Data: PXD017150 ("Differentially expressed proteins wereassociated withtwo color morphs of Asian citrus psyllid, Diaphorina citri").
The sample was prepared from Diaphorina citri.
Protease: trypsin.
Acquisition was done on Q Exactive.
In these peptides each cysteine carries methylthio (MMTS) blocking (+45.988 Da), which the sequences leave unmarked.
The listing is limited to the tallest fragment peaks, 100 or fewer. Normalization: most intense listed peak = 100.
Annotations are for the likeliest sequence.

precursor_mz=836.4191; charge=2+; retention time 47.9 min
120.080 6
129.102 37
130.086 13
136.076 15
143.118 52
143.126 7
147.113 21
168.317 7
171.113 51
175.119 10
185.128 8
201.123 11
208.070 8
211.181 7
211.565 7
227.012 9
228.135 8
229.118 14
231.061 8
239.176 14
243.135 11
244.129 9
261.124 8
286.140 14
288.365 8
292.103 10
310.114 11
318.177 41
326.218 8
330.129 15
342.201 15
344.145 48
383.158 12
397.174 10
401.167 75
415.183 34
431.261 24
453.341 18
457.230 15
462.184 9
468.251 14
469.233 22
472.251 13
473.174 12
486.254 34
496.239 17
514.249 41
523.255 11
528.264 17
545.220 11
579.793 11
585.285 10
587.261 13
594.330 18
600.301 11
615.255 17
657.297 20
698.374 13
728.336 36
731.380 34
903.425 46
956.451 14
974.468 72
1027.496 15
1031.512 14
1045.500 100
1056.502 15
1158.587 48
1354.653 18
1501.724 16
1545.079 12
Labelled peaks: 129.102 -> y1-H2O | 130.086 -> y1-NH3 | 136.076 -> imm. Y | 143.118 -> a2 | 147.113 -> y1 | 171.113 -> b2 | 185.128 -> int(LA) | 201.123 -> int(DL-CO) | 229.118 -> int(DL) | 231.061 -> int(DD) | 244.129 -> y2-NH3 | 286.140 -> b3 | 310.114 -> int(GDH) | 318.177 -> y3 | 330.129 -> int(VDD) | 342.201 -> int(DLL) | 344.145 -> int(DDL) | 383.158 -> b4-H2O | 401.167 -> b4 | 431.261 -> y4 | 457.230 -> int(DDLL) | 473.174 -> int(GDHY) | 486.254 -> a5 | 496.239 -> b5-H2O | 514.249 -> b5 | 523.255 -> y10^2+ | 579.793 -> y11^2+ | 594.330 -> y5 | 698.374 -> b7 | 731.380 -> y6 | 903.425 -> y8 | 956.451 -> y9-H2O | 974.468 -> y9 | 1027.496 -> y10-H2O | 1045.500 -> y10 | 1158.587 -> y11 | 1354.653 -> b13 | 1501.724 -> y14
Likeliest peptide: AVDDLLAAGDHYIGNK
Reliability: confident, 99%
PTMs: none
Chemical formula: C73H114N20O25
Error: -1.6 ppm
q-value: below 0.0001
Observed mass: 1670.824 Da
Residues whose order the peaks leave open: A1-V2, G9-D10, G14-N15